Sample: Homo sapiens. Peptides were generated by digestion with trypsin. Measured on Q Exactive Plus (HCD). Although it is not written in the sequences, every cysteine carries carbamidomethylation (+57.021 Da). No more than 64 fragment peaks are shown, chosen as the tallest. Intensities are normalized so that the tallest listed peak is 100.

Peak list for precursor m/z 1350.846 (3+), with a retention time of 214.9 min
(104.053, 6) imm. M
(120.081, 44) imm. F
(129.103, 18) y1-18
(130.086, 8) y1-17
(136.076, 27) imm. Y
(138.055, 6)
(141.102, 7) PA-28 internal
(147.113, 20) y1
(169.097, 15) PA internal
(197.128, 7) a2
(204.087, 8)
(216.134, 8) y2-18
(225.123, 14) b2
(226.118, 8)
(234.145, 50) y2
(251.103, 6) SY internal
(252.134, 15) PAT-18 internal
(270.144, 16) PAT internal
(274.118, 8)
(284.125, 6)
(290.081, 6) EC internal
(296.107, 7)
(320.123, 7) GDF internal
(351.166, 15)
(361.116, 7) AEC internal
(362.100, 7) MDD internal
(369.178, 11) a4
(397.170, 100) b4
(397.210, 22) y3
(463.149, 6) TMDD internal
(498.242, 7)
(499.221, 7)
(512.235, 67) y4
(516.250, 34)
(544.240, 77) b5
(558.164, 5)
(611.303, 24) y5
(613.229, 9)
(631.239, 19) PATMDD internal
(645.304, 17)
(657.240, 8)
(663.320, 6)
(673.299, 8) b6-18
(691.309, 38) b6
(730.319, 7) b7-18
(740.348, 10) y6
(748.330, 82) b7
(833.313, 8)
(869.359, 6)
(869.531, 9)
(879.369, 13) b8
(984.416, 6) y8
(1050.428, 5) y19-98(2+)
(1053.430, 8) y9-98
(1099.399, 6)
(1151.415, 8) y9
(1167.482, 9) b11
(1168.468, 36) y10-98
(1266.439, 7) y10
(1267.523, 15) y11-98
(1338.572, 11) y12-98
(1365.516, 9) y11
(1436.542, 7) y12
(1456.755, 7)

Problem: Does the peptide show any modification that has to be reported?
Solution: Yes. Present: cyclisation to pyroglutamate on the N-terminus and phosphorylation on S27.

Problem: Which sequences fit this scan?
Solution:
* [-17.0265]-QLGDFFGMSNSYAECYPATMDDMAVDS[+79.9663]DEEVDYSK	99%